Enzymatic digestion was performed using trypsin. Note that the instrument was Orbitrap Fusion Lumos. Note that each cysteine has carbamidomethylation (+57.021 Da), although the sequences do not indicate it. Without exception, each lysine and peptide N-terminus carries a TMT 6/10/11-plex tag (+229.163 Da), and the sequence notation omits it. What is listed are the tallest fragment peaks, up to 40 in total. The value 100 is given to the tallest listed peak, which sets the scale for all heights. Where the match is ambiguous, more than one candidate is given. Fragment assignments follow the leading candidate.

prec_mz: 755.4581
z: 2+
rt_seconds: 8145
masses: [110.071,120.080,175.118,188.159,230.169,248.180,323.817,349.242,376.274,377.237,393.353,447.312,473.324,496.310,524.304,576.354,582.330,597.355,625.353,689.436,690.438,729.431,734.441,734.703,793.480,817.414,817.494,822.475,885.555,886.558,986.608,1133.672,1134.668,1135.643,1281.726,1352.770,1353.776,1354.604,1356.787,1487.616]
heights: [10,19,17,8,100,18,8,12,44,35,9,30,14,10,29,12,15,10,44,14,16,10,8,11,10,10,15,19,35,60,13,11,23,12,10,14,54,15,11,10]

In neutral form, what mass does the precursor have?
1508.902 Da [(m/z − 1.00728) × 2].

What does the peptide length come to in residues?
Its length is 9 residues.

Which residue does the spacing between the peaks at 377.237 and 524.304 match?
The gap equals 147.067 and corresponds to phenylalanine (F), which has a residue mass of 147.068.

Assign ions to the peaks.
376.274 → y1 +K
447.312 → y2 +A
576.354 → y3 +E
689.436 → y4 +L
885.555 → y6 +PV
986.608 → y7 +T
1133.672 → y8 +F
377.237 → b1 +F
524.304 → b2 +F
625.353 → b3 +T
349.242 → a1
496.310 → a2
597.355 → a3
120.080 → imm. F
230.169 → tag ion

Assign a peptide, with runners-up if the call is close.
FFTPVLEAK [0.99]

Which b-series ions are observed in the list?
b1, b2 and b3.